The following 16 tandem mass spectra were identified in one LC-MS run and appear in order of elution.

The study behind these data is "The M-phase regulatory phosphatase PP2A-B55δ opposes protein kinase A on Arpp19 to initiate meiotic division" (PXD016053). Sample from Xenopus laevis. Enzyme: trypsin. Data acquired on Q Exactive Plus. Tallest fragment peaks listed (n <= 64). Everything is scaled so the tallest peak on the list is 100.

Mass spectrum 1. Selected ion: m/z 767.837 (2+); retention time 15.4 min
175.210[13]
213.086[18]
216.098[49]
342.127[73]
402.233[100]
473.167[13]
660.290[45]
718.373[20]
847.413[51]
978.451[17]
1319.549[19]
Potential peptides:
#1 TNPDEMETSQPGTK: 0.90
Mods: none | Calculated mass: 1533.6617 Da | Intensity explained: 92% | Bonds covered: 5 of 13
Marked peaks: 213.086 [internal-PD] | 216.098 [b2] | 342.127 [internal-PDE] | 402.233 [y4] | 473.167 [internal-PDEM] | 660.290 [y12 2+] | 718.373 [y7] | 847.413 [y8] | 978.451 [y9]

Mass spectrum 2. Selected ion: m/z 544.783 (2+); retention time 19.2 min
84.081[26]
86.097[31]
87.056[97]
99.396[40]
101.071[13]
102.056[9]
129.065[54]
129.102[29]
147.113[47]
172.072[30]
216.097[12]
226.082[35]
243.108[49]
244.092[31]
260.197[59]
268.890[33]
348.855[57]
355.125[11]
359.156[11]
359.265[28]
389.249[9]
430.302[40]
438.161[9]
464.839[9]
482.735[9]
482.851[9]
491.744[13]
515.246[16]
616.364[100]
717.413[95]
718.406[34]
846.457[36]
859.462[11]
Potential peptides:
#1 AGNETADAVLK: 0.99
Mods: none | Calculated mass: 1087.5510 Da | Intensity explained: 77% | Bonds covered: 8 of 10
Marked peaks: 84.081 [imm K-NH3] | 86.097 [imm L/I] | 87.056 [imm N] | 101.071 [a2] | 102.056 [imm E] | 129.065 [b2] | 129.102 [y1-H2O] | 147.113 [y1] | 172.072 [internal-GN] | 216.097 [internal-NE-CO] | 226.082 [b3-NH3] | 243.108 [b3] | 244.092 [internal-NE] | 260.197 [y2] | 355.125 [b4-NH3] | 359.156 [internal-TADA] | 359.265 [y3] | 430.302 [y4] | 616.364 [y6] | 717.413 [y7] | 846.457 [y8]

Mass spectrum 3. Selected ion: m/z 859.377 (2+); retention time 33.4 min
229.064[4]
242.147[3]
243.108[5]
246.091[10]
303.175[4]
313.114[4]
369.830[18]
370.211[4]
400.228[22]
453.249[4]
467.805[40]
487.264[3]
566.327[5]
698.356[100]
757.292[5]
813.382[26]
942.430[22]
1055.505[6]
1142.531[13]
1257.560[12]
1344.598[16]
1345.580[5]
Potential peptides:
#1 MNQSDSLEDPNSPAGR: 0.99
Mods: none | Calculated mass: 1716.7373 Da | Intensity explained: 73% | Bonds covered: 11 of 15
Marked peaks: 229.064 [b2-NH3] | 243.108 [internal-NQ] | 246.091 [b2] | 303.175 [y3] | 400.228 [y4] | 487.264 [y5] | 698.356 [y7] | 813.382 [y8] | 942.430 [y9] | 1055.505 [y10] | 1142.531 [y11] | 1257.560 [y12] | 1344.598 [y13]

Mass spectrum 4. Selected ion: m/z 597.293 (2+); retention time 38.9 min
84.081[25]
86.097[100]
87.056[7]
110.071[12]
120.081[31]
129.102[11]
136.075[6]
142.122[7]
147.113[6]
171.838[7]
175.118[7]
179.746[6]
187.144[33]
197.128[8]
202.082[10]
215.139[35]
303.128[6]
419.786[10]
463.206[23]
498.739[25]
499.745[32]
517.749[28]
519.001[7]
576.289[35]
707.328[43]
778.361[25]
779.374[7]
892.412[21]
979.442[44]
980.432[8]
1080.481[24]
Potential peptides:
#1 ITSNAMINACR: 0.99
Mods: none | Calculated mass: 1192.5693 Da | Intensity explained: 65% | Bonds covered: 8 of 10
Marked peaks: 86.097 [imm L/I] | 87.056 [imm N] | 175.118 [y1] | 187.144 [a2] | 197.128 [b2-H2O] | 202.082 [internal-SN] | 215.139 [b2] | 303.128 [internal-TSN] | 463.206 [y4] | 576.289 [y5] | 707.328 [y6] | 778.361 [y7] | 892.412 [y8] | 979.442 [y9] | 1080.481 [y10]

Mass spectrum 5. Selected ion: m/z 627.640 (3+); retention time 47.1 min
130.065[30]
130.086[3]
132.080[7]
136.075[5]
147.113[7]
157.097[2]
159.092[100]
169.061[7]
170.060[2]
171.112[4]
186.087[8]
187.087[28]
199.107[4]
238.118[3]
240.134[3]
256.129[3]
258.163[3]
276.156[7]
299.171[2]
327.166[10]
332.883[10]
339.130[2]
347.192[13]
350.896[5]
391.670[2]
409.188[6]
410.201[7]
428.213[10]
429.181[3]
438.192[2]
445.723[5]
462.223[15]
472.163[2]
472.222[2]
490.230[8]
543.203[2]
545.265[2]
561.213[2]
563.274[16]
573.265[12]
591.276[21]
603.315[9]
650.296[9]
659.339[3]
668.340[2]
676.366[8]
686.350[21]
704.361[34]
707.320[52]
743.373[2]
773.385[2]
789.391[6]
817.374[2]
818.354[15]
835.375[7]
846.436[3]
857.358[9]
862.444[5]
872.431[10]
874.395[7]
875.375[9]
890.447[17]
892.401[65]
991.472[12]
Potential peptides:
#1 TPSAAYLWVGQGSTDAEK: 0.99
Mods: none | Calculated mass: 1879.8952 Da | Intensity explained: 78% | Bonds covered: 13 of 17
Marked peaks: 130.086 [y1-NH3] | 136.075 [imm Y] | 147.113 [y1] | 157.097 [internal-VG] | 159.092 [imm W] | 171.112 [a2] | 186.087 [internal-GQ] | 199.107 [b2] | 238.118 [internal-PSA-H2O] | 256.129 [internal-PSA] | 276.156 [y2] | 327.166 [internal-PSAA] | 347.192 [y3] | 409.188 [y8-H2O 2+] | 410.201 [b5-H2O] | 428.213 [b5] | 438.192 [y9-NH3 2+] | 462.223 [y4] | 490.230 [internal-PSAAY] | 573.265 [b6-H2O] | 591.276 [b6] | 603.315 [internal-PSAAYL] | 650.296 [y6] | 676.366 [a7] | 686.350 [b7-H2O] | 704.361 [b7] | 707.320 [y7] | 789.391 [y15-H2O 2+] | 817.374 [y8-H2O] | 818.354 [y8-NH3] | 835.375 [y8] | 862.444 [a8] | 872.431 [b8-H2O] | 874.395 [y9-H2O] | 875.375 [y9-NH3] | 890.447 [b8] | 892.401 [y9] | 991.472 [y10]

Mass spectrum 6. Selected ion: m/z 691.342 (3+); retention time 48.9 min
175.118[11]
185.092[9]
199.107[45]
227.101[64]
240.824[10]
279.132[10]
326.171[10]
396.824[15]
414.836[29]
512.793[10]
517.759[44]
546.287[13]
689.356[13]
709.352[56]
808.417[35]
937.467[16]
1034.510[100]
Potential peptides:
#1 GPTEQLVSPEPEVYEIER: 0.90
Mods: none | Calculated mass: 2071.0110 Da | Intensity explained: 82% | Bonds covered: 6 of 17
Marked peaks: 175.118 [y1] | 185.092 [internal-SP] | 199.107 [internal-PT] | 227.101 [internal-PE] | 326.171 [internal-PEV] | 517.759 [y8 2+] | 546.287 [y4] | 709.352 [y5] | 808.417 [y6] | 937.467 [y7] | 1034.510 [y8]

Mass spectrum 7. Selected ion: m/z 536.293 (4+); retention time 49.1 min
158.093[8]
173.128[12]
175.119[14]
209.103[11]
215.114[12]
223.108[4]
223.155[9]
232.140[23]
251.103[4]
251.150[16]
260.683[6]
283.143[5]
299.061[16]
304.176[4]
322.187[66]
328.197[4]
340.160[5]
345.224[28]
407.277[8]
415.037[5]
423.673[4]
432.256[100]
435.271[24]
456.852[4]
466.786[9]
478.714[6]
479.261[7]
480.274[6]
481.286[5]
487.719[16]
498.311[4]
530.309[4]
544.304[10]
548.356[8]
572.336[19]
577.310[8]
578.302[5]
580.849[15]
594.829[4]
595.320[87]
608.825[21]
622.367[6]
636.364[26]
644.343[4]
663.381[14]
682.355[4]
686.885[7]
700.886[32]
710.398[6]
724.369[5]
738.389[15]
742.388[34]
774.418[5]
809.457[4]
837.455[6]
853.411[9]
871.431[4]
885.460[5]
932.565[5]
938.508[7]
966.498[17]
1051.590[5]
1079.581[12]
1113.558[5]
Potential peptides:
#1 IAHLLDLRPNQEFYSLGR: 0.99
Mods: none | Calculated mass: 2141.1382 Da | Intensity explained: 70% | Bonds covered: 13 of 17
Marked peaks: 158.093 [y1-NH3] | 175.119 [y1] | 209.103 [internal-AH] | 215.114 [y2-NH3] | 223.108 [internal-YS-CO] | 223.155 [internal-HL-CO] | 232.140 [y2] | 251.103 [internal-YS] | 251.150 [internal-HL] | 304.176 [b3-H2O] | 322.187 [b3] | 328.197 [y3-NH3] | 340.160 [internal-PNQ] | 345.224 [y3] | 407.277 [a4] | 432.256 [y4] | 435.271 [b4] | 466.786 [b8 2+] | 479.261 [internal-HLLD] | 481.286 [internal-LRPN] | 548.356 [b5] | 572.336 [b10 2+] | 577.310 [y5-H2O] | 595.320 [y5] | 636.364 [b11 2+] | 663.381 [b6] | 700.886 [b12 2+] | 742.388 [y6] | 774.418 [b13 2+] | 871.431 [y7] | 932.565 [b8]

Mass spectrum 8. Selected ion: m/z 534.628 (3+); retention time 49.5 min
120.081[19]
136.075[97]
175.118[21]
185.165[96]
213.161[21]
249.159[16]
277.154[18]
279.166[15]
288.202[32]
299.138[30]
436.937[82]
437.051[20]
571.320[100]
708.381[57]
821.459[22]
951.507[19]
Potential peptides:
#1 VLYYLEIHPGELR: 0.99
Mods: none | Calculated mass: 1600.8613 Da | Intensity explained: 70% | Bonds covered: 6 of 12
Marked peaks: 136.075 [imm Y] | 175.118 [y1] | 185.165 [a2] | 213.161 [b2] | 277.154 [y5-H2O 2+] | 288.202 [y2] | 571.320 [y5] | 708.381 [y6] | 821.459 [y7]

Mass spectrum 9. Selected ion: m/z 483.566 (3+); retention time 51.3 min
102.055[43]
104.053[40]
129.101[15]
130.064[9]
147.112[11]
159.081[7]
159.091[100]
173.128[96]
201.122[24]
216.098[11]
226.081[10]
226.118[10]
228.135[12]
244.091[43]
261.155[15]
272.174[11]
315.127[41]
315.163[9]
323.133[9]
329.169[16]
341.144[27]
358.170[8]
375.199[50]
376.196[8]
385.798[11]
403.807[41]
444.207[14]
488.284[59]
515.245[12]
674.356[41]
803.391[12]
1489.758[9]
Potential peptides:
#1 SINEAMEWLNNK: 0.99
Mods: none | Calculated mass: 1447.6766 Da | Intensity explained: 83% | Bonds covered: 10 of 11
Marked peaks: 102.055 [imm E] | 104.053 [imm M] | 129.101 [y1-H2O] | 147.112 [y1] | 159.091 [imm W] | 173.128 [a2] | 201.122 [b2] | 216.098 [internal-NE-CO] | 226.081 [internal-NE-H2O] | 228.135 [internal-IN] | 244.091 [internal-NE] | 261.155 [y2] | 315.127 [internal-NEA] | 315.163 [b3] | 329.169 [y5-NH3 2+] | 358.170 [y3-NH3] | 375.199 [y3] | 444.207 [b4] | 488.284 [y4] | 515.245 [b5] | 674.356 [y5] | 803.391 [y6]

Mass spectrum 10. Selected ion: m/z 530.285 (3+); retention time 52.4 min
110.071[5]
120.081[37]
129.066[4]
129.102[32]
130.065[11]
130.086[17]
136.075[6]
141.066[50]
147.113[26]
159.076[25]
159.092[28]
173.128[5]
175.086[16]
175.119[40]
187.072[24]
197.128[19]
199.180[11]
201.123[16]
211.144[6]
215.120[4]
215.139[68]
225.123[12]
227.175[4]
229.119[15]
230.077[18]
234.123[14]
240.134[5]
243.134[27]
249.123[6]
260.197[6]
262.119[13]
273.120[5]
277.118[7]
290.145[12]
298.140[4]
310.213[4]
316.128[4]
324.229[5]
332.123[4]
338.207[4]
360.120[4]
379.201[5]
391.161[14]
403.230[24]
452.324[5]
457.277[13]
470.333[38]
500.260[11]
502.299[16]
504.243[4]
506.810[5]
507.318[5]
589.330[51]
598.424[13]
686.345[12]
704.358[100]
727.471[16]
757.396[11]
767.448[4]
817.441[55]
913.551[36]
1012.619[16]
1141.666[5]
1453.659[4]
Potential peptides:
#1 ADNFEVWEKPLIK: 0.99
Mods: none | Calculated mass: 1587.8297 Da | Intensity explained: 34% | Bonds covered: 9 of 12
Marked peaks: 120.081 [imm F] | 129.102 [y1-H2O] | 130.086 [y1-NH3] | 147.113 [y1] | 159.076 [a2] | 159.092 [imm W] | 187.072 [b2] | 260.197 [y2] | 273.120 [a3] | 324.229 [internal-PLI] | 391.161 [internal-NFE] | 452.324 [y4-H2O] | 457.277 [y7 2+] | 470.333 [y4] | 506.810 [y8 2+] | 598.424 [y5] | 727.471 [y6] | 913.551 [y7] | 1012.619 [y8] | 1141.666 [y9]

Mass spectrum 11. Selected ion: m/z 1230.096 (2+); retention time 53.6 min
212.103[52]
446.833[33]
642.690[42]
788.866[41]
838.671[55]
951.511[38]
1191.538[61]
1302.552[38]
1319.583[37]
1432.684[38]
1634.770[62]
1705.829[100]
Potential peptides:
#1 NPATGEALATTIQGEDEDVETAVK: 0.90
Mods: none | Calculated mass: 2458.1711 Da | Intensity explained: 65% | Bonds covered: 6 of 23
Marked peaks: 212.103 [b2] | 1191.538 [y11] | 1302.552 [y12-NH3] | 1319.583 [y12] | 1432.684 [y13] | 1634.770 [y15] | 1705.829 [y16]

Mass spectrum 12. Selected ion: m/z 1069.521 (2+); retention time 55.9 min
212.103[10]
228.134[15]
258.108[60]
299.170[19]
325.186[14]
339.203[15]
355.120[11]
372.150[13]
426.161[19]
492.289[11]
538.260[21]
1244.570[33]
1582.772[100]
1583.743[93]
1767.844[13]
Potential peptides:
#1 EGAINAPLQTYTEEETMIK: 0.90
Mods: none | Calculated mass: 2137.0249 Da | Intensity explained: 65% | Bonds covered: 5 of 18
Marked peaks: 228.134 [internal-IN] | 258.108 [b3] | 299.170 [internal-AIN] | 339.203 [internal-PLQ] | 492.289 [y4] | 538.260 [b6-H2O] | 1244.570 [y10] | 1582.772 [y13] | 1767.844 [y15]

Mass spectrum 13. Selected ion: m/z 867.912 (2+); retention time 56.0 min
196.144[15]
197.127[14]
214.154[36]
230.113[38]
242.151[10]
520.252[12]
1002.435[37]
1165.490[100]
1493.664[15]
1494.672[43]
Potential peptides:
#1 QITQVYGFYDECLR: 0.90
Mods: none | Calculated mass: 1733.8083 Da | Intensity explained: 77% | Bonds covered: 4 of 13
Marked peaks: 214.154 [a2] | 230.113 [internal-TQ] | 242.151 [b2] | 520.252 [y4] | 1002.435 [y8] | 1165.490 [y9] | 1493.664 [y12]

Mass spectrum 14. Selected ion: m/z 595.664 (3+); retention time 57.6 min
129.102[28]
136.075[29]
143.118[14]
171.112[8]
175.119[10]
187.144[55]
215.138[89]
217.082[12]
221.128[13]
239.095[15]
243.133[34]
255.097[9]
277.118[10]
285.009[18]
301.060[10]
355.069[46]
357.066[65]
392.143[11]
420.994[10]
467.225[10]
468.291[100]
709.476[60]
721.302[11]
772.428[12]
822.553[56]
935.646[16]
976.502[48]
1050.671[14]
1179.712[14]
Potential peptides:
#1 LEDTFEDIIIKPPVR: 0.99
Mods: none | Calculated mass: 1783.9720 Da | Intensity explained: 52% | Bonds covered: 8 of 14
Marked peaks: 175.119 [y1] | 215.138 [a2] | 217.082 [internal-DT] | 243.133 [b2] | 277.118 [internal-FE] | 392.143 [internal-FED] | 468.291 [y4] | 709.476 [y6] | 822.553 [y7] | 935.646 [y8] | 1050.671 [y9] | 1179.712 [y10]

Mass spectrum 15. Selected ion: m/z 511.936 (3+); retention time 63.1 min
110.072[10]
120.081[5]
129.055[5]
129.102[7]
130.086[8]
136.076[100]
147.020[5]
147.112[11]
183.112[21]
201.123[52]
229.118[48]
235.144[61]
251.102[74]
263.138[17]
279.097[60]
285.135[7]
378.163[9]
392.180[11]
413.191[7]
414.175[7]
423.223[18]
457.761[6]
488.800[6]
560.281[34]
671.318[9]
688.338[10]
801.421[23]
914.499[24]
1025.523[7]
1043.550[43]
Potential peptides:
#1 IDYVELLQHFEK: 0.99
Mods: none | Calculated mass: 1532.7875 Da | Intensity explained: 94% | Bonds covered: 9 of 11
Marked peaks: 110.072 [imm H] | 120.081 [imm F] | 129.102 [y1-H2O] | 130.086 [y1-NH3] | 136.076 [imm Y] | 147.112 [y1] | 201.123 [a2] | 229.118 [b2] | 235.144 [internal-YV-CO] | 251.102 [internal-DY-CO] | 263.138 [internal-YV] | 279.097 [internal-DY] | 285.135 [internal-HF] | 378.163 [internal-DYV] | 392.180 [b3] | 413.191 [internal-QHF] | 414.175 [internal-HFE] | 423.223 [y3] | 457.761 [y7 2+] | 560.281 [y4] | 671.318 [y5-NH3] | 688.338 [y5] | 801.421 [y6] | 914.499 [y7] | 1043.550 [y8]

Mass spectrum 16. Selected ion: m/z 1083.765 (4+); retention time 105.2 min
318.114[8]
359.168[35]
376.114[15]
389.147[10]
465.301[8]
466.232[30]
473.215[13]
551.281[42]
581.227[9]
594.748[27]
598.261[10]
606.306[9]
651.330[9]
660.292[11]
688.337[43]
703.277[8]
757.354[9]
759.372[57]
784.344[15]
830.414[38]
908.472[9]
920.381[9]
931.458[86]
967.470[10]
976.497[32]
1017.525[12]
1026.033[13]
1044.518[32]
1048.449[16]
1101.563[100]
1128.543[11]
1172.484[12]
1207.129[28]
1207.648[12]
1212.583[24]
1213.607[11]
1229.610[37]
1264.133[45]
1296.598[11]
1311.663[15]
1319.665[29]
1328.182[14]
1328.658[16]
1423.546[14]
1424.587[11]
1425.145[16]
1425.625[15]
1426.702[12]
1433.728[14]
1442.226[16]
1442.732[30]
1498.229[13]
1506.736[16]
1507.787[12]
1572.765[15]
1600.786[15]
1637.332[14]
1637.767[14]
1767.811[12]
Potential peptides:
#1 AAPFNNWMEGAMEDLQDTFIVHTIEEIQGLTAAHEQFK: 0.90
Mods: none | Calculated mass: 4331.0303 Da | Intensity explained: 69% | Bonds covered: 14 of 37
Marked peaks: 359.168 [internal-PFN] | 376.114 [internal-MED] | 389.147 [internal-MEGA] | 466.232 [y8 2+] | 473.215 [internal-PFNN] | 551.281 [y4] | 598.261 [b6-NH3] | 606.306 [y11-H2O 2+] | 651.330 [y17 3+] | 688.337 [y5] | 759.372 [y6] | 784.344 [b7-NH3] | 830.414 [y7] | 931.458 [y8] | 967.470 [y17-H2O 2+] | 976.497 [y17 2+] | 1017.525 [y18-NH3 2+] | 1026.033 [y18 2+] | 1101.563 [y10] | 1172.484 [b11-NH3] | 1212.583 [y11-NH3] | 1229.610 [y11] | 1264.133 [y22 2+] | 1319.665 [y23-NH3 2+] | 1328.182 [y23 2+] | 1433.728 [y25-NH3 2+] | 1442.226 [y25 2+] | 1442.732 [y25 2+ isotope] | 1498.229 [y26-NH3 2+] | 1506.736 [y26 2+] | 1600.786 [y14]